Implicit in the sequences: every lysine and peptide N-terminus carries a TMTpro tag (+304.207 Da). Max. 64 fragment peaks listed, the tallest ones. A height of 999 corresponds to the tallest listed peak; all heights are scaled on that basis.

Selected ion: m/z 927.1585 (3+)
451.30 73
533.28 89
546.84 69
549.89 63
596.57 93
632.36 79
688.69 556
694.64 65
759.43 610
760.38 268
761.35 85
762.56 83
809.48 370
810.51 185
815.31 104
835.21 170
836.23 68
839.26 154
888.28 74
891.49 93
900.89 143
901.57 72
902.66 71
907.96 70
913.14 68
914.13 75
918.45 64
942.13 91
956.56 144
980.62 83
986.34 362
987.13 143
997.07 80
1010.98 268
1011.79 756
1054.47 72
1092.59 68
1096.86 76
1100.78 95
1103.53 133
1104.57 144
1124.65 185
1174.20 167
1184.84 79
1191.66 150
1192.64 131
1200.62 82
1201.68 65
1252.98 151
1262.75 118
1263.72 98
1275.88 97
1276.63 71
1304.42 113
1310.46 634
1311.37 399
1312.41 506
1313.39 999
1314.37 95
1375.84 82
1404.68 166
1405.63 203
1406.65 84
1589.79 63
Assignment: EFLDFFWDIAKPEQETR
Est. probability: 99%
Other candidates: -
Modified residues: only the fixed ones; Chemical formula: C118[13C]14H193N25[15N]4O36; Monoisotopic mass: 2778.4514 Da; Precursor error: +0.8 ppm; Matched intensity: 35%; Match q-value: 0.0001; Measured neutral mass: 2778.454 Da; Residues the ladder does not order: E1-D4, W7-D8, P12-E13, Q14-E15, T16-R17
Fragment assignments:
- y4, 533.28
- y7, 1191.66
- y7^2, 596.57
- y8, 1262.75
- y9, 1375.84
- y9^2, 688.69
- y11^2, 839.26
- y13^2, 986.34
- b4, 809.48
- b5, 956.56
- b6, 1103.53
- b8, 1404.68
- b11^2, 1010.98
- b15^2, 1252.98
- y6 or b9^2, 759.43
- b4 13C, 810.51
- y7 13C, 1192.64
- y8 13C, 1263.72

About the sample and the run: Species sampled: Homo sapiens. The sample: strain: HEK293T; material: cultured cells; extract: AHA-labelled newly synthesized proteins, streptavidin enrichment. Protease: trypsin. The spectra come from Orbitrap Fusion Lumos, and fragmentation was by CID. Fragment tolerance: 0.5 m/z.